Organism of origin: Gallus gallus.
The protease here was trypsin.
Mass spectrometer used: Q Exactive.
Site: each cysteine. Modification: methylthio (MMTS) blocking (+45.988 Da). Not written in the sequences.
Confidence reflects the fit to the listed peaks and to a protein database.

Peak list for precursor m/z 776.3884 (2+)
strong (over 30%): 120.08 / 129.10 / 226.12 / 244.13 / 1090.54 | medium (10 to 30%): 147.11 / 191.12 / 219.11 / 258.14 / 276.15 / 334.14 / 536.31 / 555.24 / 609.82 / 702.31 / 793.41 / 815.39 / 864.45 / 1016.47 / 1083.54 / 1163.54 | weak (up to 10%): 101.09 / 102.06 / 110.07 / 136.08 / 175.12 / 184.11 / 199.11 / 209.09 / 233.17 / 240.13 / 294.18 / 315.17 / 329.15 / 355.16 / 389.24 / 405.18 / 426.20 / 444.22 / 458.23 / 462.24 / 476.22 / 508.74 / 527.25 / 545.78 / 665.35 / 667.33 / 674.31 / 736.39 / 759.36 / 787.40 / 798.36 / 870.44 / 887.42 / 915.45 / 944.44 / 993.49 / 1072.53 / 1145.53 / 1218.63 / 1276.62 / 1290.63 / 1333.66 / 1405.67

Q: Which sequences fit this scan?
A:
1. FADKPEAGAEFIEK | secure, 99%

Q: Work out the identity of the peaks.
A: 147.11 = y(1); 276.15 = y(2); 389.24 = y(3); 536.31 = y(4); 665.35 = y(5); 736.39 = y(6); 793.41 = y(7); 864.45 = y(8); 993.49 = y(9); 1090.54 = y(10); 545.78 = y(10)²⁺; 1218.63 = y(11); 609.82 = y(11)²⁺; 1333.66 = y(12); 667.33 = y(12)²⁺; 219.11 = b(2); 334.14 = b(3); 462.24 = b(4); 759.36 = b(7); 887.42 = b(9); 444.22 = b(9)²⁺; 1016.47 = b(10); 508.74 = b(10)²⁺; 1163.54 = b(11); 1276.62 = b(12); 1405.67 = b(13); 129.10 = y(1)-H2O; 258.14 = y(2)-H2O; 1072.53 = y(10)-H2O; 1145.53 = b(11)-H2O; 191.12 = a(2); 244.13 = DK internal; 315.17 = ADK internal; 329.15 = EAGA internal; 355.16 = PEAG internal; 405.18 = GAEF internal; 426.20 = PEAGA internal; 555.24 = PEAGAE internal; 102.06 = imm E; 120.08 = imm F